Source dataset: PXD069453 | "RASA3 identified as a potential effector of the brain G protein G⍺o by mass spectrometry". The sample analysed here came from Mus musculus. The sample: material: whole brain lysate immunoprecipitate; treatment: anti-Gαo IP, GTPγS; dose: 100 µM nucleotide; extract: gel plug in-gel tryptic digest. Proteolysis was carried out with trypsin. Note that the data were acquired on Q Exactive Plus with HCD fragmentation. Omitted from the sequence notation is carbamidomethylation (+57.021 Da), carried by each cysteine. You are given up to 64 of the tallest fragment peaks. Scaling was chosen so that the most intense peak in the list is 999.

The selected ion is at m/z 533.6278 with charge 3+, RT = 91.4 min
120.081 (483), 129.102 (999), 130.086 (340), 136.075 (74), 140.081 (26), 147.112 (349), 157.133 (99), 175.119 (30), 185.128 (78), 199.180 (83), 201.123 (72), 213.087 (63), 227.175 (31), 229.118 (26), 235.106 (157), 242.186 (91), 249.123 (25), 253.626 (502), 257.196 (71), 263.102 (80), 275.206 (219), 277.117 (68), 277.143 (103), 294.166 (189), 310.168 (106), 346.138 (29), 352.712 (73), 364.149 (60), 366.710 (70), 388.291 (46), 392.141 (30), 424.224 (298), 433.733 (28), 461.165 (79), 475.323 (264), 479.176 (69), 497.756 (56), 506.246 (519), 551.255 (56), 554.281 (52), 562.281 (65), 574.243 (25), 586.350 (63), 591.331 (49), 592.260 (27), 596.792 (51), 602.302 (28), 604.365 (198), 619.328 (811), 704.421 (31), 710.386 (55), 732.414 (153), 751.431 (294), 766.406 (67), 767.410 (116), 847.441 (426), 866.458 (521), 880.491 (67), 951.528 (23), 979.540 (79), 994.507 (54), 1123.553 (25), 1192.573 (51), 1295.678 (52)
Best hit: HRPDLLDFESLKK via the M+1 peak
Match confidence: 0.90
Modified residues: none
Elemental formula: C72H116N20O21
Intensity explained: 90%
Bond coverage: 10 of 12
Measured neutral mass: 1597.862 Da (M+1 peak)
Interpreted peaks: 120.081 is imm(F), 129.102 is y1-H2O, 130.086 is y1-NH3, 147.112 is y1, 199.180 is internal LL-CO, 201.123 is internal SL, 213.087 is internal PD, 227.175 is internal LL, 229.118 is internal DL, 235.106 is internal DF-CO, 242.186 is internal LK, 249.123 is internal FE-CO, 253.626 is b4^2, 257.196 is y2-H2O, 263.102 is internal DF, 275.206 is y2, 277.117 is internal FE, 277.143 is b2-NH3, 294.166 is b2, 310.168 is b5^2, 346.138 is internal FES-H2O, 364.149 is internal FES, 366.710 is b6^2, 388.291 is y3, 392.141 is internal DFE, 424.224 is b7^2, 433.733 is y7^2, 475.323 is y4, 479.176 is internal DFES, 497.756 is b8^2, 506.246 is b4, 554.281 is internal PDLLD, 562.281 is b9^2, 586.350 is y5-H2O, 591.331 is a5, 596.792 is b10-H2O^2, 602.302 is b5-NH3, 604.365 is y5, 619.328 is b5, 704.421 is a6, 732.414 is b6, 751.431 is y6, 847.441 is b7, 866.458 is y7, 979.540 is y8, 994.507 is b8, 1123.553 is b9, 1192.573 is b10-H2O